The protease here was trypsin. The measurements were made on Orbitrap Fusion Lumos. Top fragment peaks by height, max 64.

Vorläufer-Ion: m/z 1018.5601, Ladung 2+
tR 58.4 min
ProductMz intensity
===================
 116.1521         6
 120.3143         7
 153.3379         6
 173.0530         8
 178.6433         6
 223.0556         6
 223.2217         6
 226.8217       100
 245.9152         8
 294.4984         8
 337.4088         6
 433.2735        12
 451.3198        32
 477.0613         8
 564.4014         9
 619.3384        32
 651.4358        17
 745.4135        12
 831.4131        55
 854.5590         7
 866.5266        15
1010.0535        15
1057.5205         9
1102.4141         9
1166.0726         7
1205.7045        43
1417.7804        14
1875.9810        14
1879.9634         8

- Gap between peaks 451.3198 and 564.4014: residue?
  The gap equals 113.0816 and corresponds to leucine or isoleucine (L/I), which has a residue mass of 113.0841.

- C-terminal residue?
  That is lysine (K).

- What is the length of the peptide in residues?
  A total of 13 residues.

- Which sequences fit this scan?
  [+304.2071]-QGEPDPELNTSLK[+304.2071]
Confidence: very strong, 99%

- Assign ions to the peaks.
  m/z 433.2735: b1+
m/z 451.3198: y1+
m/z 564.4014: y2+
m/z 619.3384: b3+
m/z 651.4358: y3+
m/z 831.4131: b5+
m/z 866.5266: y5+
m/z 1010.0535: parent-NH3++
m/z 1057.5205: b7+
m/z 1205.7045: y8+
m/z 1417.7804: y10+

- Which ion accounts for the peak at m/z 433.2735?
  m/z 433.2735: b1+, the first residue (Q), charge 1+.